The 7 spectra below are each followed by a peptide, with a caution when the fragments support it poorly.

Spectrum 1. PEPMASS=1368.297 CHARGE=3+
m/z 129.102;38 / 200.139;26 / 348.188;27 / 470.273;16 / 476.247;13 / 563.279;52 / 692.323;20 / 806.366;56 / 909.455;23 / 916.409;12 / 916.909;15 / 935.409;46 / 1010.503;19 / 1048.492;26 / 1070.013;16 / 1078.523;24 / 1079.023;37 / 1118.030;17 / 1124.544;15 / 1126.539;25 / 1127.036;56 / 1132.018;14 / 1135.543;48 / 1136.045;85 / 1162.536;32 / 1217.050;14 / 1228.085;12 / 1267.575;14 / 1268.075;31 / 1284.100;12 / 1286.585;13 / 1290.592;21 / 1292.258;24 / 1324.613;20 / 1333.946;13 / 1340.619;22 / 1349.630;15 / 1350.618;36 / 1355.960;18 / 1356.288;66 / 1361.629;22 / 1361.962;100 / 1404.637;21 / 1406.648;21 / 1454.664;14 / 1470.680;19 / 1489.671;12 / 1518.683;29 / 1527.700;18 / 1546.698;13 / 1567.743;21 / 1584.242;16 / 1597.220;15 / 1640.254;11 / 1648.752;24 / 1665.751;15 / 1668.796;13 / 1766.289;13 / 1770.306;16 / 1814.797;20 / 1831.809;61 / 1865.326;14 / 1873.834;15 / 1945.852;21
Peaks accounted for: none
Peptide: no peptide assigned

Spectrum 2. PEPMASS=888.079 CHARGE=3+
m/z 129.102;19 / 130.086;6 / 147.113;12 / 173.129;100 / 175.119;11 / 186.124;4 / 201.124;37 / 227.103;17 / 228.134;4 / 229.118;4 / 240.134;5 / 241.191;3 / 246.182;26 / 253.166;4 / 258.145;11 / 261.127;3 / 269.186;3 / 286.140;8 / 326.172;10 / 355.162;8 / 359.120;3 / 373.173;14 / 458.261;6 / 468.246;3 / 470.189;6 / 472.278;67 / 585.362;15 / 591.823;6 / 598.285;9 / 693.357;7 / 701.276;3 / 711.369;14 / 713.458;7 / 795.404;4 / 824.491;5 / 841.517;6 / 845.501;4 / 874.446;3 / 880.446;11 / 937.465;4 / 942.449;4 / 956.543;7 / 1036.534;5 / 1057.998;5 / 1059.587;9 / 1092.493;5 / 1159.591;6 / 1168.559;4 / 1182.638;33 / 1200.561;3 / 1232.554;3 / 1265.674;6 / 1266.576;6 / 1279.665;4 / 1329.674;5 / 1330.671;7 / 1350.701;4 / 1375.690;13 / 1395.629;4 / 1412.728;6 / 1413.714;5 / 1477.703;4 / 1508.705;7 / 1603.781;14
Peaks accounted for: 129.102 -> y1-18 | 130.086 -> y1-17 | 147.113 -> y1 | 173.129 -> a2 | 201.124 -> b2 | 227.103 -> int PE | 228.134 -> int LN | 229.118 -> int DL | 240.134 -> b3-18 | 246.182 -> y2 | 258.145 -> b3 | 261.127 -> int LM[Oxidation] | 286.140 -> int LGD | 326.172 -> int PEV | 355.162 -> b4-18 | 359.120 -> int NDE | 373.173 -> b4 | 468.246 -> b5-18 | 470.189 -> int PEDQ | 472.278 -> y4 | 585.362 -> y5 | 591.823 -> y10^2+ | 598.285 -> int PEDQK | 711.369 -> int PEDQKL | 713.458 -> y6 | 795.404 -> y13^2+ | 824.491 -> y7-17 | 841.517 -> y7 | 956.543 -> y8 | 1182.638 -> y10 | 1265.674 -> y11-64 | 1329.674 -> y11 | 1330.671 -> y11 M+1 | 1412.728 -> y12-64 | 1413.714 -> y12-64 M+1
Peptide: SLGDLNNDEN[Deamidated]LM[Oxidation]M[Oxidation]PEDQKLPEVK - 0.35 or SLGDLNN[Deamidated]DENLM[Oxidation]M[Oxidation]PEDQKLPEVK - 0.30 or SLGDLN[Deamidated]NDENLM[Oxidation]M[Oxidation]PEDQKLPEVK - 0.30

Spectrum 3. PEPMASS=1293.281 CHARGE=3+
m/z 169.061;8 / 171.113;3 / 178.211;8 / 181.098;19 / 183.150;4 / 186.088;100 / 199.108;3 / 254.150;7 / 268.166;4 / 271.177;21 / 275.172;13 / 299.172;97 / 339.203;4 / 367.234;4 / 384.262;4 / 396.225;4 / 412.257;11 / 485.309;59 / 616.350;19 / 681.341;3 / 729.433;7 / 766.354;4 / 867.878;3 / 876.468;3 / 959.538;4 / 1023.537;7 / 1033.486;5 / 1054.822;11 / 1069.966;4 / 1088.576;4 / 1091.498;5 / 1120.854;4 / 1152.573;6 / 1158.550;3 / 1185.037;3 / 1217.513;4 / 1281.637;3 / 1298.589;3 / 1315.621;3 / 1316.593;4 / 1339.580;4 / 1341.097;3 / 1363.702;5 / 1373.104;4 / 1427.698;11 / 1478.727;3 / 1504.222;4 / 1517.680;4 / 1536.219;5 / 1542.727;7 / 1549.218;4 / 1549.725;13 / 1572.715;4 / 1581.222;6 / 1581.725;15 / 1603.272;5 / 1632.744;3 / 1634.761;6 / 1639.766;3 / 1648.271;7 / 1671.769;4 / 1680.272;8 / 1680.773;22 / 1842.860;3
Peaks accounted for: none
Peptide: unidentified

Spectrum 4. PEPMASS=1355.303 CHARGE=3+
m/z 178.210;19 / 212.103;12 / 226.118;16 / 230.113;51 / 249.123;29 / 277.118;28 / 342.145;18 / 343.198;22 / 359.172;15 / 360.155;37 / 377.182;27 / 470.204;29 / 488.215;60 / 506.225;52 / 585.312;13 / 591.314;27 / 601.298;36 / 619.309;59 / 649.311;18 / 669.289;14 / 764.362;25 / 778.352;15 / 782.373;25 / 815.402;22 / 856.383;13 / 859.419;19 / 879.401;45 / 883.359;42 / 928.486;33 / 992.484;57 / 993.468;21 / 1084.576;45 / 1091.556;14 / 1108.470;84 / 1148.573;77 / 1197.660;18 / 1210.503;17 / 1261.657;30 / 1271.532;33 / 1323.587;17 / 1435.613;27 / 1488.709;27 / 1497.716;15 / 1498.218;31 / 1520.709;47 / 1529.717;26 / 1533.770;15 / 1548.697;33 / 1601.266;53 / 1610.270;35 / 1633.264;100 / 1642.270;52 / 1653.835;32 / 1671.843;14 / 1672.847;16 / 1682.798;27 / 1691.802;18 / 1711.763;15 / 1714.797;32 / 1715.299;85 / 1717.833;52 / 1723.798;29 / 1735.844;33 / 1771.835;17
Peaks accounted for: none
Peptide: not identified

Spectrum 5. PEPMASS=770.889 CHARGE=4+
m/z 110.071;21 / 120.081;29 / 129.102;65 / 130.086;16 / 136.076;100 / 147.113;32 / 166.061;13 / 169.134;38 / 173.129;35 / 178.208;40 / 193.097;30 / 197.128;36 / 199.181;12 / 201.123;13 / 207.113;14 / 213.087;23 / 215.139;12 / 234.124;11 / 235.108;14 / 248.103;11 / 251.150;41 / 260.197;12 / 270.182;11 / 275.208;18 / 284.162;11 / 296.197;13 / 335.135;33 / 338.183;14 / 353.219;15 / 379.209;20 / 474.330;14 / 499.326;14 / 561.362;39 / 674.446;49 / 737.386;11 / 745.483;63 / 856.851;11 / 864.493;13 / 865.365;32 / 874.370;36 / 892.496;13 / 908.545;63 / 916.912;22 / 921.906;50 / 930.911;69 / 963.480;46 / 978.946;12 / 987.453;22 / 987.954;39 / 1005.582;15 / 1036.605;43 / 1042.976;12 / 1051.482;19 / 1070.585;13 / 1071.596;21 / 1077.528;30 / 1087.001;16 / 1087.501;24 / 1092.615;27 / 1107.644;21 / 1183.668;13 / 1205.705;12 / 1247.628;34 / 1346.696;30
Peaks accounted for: 110.071 -> imm. H | 129.102 -> y1-18 | 130.086 -> y1-17 | 136.076 -> imm. Y | 147.113 -> y1 | 173.129 -> int SL-28 | 197.128 -> int TL-18 | 201.123 -> int SL | 207.113 -> int AY-28 | 215.139 -> int TL | 235.108 -> int AY | 251.150 -> b2 | 260.197 -> y2 | 379.209 -> b3 | 474.330 -> y4 | 561.362 -> y5 | 674.446 -> y6 | 745.483 -> y7 | 865.365 -> b16-18^2+ | 874.370 -> b16^2+ | 908.545 -> y8 | 921.906 -> b17-18^2+ | 930.911 -> b17^2+ | 978.946 -> b18-17^2+ | 987.453 -> b18^2+ | 987.954 -> b18^2+ M+1 | 1036.605 -> y10 | 1042.976 -> b20-17^2+ | 1051.482 -> b20^2+ | 1087.001 -> b21^2+ | 1087.501 -> b21^2+ M+1 | 1107.644 -> y11
Peptide: IHQNN[Deamidated]GLDTENNHN[Deamidated]GSLLAGAYAISTLIK - 0.45 or IHQNNGLDTEN[Deamidated]NHN[Deamidated]GSLLAGAYAISTLIK - 0.10 or IHQNNGLDTENN[Deamidated]HN[Deamidated]GSLLAGAYAISTLIK - 0.10 or IHQNN[Deamidated]GLDTENN[Deamidated]HNGSLLAGAYAISTLIK - 0.10

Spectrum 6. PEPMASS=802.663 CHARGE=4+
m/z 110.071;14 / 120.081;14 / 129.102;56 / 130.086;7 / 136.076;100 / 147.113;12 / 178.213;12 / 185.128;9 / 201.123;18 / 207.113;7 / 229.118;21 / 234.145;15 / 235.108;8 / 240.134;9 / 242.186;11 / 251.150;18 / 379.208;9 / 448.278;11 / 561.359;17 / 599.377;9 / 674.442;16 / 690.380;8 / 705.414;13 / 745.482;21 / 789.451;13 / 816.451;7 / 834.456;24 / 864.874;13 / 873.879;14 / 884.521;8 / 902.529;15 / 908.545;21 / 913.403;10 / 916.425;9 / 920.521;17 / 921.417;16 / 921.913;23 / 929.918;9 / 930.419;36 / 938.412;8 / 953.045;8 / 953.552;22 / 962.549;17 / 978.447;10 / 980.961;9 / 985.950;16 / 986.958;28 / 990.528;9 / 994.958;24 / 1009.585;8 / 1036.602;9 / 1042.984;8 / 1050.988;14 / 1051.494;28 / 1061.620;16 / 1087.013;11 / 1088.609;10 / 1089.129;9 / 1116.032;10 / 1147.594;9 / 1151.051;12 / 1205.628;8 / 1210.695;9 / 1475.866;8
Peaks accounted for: none
Peptide: no peptide assigned

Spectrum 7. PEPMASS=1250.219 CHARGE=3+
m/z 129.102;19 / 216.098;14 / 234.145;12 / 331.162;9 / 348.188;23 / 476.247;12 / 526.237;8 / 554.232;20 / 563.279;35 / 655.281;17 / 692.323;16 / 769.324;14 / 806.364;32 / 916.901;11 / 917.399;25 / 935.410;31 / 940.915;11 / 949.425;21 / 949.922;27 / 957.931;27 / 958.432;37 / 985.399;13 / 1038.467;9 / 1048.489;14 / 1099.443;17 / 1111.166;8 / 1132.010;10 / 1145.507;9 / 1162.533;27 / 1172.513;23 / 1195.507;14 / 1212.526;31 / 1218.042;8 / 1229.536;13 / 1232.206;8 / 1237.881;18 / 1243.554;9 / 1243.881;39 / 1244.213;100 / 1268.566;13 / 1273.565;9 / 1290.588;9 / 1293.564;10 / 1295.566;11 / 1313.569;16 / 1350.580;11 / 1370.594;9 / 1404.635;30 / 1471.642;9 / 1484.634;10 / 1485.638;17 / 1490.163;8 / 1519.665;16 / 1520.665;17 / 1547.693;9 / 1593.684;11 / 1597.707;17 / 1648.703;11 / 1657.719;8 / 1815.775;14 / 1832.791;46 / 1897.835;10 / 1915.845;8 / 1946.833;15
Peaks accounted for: none
Peptide: unknown

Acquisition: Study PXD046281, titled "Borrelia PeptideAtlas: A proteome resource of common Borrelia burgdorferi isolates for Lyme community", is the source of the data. Organism(s): Borreliella burgdorferi. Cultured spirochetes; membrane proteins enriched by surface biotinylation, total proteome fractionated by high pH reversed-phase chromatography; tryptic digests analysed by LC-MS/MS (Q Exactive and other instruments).